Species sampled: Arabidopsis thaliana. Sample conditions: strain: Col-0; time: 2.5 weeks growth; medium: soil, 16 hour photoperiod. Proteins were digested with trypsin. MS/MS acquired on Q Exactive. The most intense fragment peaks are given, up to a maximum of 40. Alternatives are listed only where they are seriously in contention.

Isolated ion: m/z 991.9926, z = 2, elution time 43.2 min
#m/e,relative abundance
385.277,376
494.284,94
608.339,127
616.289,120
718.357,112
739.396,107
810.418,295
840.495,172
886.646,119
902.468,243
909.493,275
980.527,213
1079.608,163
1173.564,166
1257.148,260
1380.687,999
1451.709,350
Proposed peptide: ELTSTAGEDVAVAMNTFVK
Match confidence: 90%
Modified residues: none | Formula: C85H139N21O31S | Explained intensity: 62% | Cleavages seen: 7 of 18 | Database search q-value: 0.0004 | Precursor neutral mass: 1981.971 Da | Residues the ladder does not order: E1-T5, G7-D9, A13-M14, N15-K19
Annotated peaks: 608.339 = y5 | 810.418 = y7 | 909.493 = y8 | 980.527 = y9 | 1079.608 = y10 | 1173.564 = b12 | 1380.687 = y13 | 1451.709 = y14